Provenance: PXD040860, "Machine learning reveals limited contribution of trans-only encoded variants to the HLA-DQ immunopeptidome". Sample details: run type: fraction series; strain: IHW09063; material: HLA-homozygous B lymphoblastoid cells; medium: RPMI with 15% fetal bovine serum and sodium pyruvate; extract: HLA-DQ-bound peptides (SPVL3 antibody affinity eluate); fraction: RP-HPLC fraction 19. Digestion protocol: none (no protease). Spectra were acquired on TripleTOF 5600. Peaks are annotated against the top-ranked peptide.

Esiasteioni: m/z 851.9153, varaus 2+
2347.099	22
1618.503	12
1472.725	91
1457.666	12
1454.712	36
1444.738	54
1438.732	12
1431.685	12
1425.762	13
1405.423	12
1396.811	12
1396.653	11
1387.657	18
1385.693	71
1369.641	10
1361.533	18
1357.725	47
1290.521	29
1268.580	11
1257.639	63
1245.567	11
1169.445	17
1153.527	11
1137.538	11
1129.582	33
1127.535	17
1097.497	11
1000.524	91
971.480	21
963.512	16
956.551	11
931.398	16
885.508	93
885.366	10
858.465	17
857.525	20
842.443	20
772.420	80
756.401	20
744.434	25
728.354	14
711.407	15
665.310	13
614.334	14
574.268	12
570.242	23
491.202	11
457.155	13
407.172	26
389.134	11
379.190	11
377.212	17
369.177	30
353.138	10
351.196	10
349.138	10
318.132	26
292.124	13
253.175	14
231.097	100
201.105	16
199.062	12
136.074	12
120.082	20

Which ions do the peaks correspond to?
ion	m/z
y2	231.10
y3	318.13
y5	574.27
y8	931.40
y12	1431.69
b7	772.42
b8	885.51
b9	1000.52
b10	1129.58
b11	1257.64
b12	1385.69
b13	1472.73
b4-NH3	369.18
b13-H2O	1454.71
b13-NH3++	728.35
a7	744.43
a13	1444.74

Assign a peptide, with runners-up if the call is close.
SAINRMVIDEQQSPD
Probability correct: 0.99
Competing matches: none

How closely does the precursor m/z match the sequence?
Theoretical m/z 851.9069; mass error +9.9 ppm.

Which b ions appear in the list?
b7, b8, b9, b10, b11, b12 and b13.